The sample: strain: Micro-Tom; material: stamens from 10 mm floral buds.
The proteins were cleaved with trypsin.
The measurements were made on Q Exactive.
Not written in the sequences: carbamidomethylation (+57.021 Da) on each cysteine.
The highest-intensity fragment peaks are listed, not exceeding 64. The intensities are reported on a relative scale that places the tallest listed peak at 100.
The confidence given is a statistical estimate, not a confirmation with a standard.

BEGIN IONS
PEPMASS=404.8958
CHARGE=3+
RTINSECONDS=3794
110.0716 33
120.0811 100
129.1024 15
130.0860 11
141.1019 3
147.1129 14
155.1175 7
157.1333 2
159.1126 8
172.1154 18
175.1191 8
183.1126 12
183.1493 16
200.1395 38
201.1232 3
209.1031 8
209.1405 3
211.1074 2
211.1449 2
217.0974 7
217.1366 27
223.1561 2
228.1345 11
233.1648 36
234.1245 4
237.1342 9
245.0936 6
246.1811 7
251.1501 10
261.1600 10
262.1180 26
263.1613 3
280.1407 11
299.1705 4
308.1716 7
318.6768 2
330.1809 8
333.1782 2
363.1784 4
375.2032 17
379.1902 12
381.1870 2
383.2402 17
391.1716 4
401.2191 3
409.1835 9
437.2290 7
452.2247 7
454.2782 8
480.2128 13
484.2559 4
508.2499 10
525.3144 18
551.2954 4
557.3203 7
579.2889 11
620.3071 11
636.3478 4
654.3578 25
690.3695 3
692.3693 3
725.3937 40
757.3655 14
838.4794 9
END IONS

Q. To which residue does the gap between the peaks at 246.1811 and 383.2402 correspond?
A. They sit 137.0591 apart, and that matches histidine (H) (residue mass 137.0589).

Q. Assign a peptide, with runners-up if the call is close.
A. LFNLAEAAHVK - 99%

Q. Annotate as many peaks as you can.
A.
- y1+, 147.11
- y2+, 246.18
- y3+, 383.24
- y4+, 454.28
- y5+, 525.31
- y5++, 263.16
- y6+, 654.36
- y7+, 725.39
- y8+, 838.48
- b2+, 261.16
- b3+, 375.20
- b9++, 484.26
- y1-H2O+, 129.10
- y1-NH3+, 130.09
- y6-H2O+, 636.35
- y6-H2O++, 318.68
- a2+, 233.16
- int. NL-CO, 200.14
- int. AH, 209.10
- int. HV-CO, 209.14
- int. NL, 228.13
- int. FN-CO, 234.12
- int. HV, 237.13
- int. FN, 262.12
- int. AAH, 280.14
- int. NLA, 299.17
- int. AHV, 308.17
- int. EAAH, 409.18
- imm H, 110.07
- imm F, 120.08

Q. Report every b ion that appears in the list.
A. b2, b3 and b9.

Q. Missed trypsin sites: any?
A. No, none.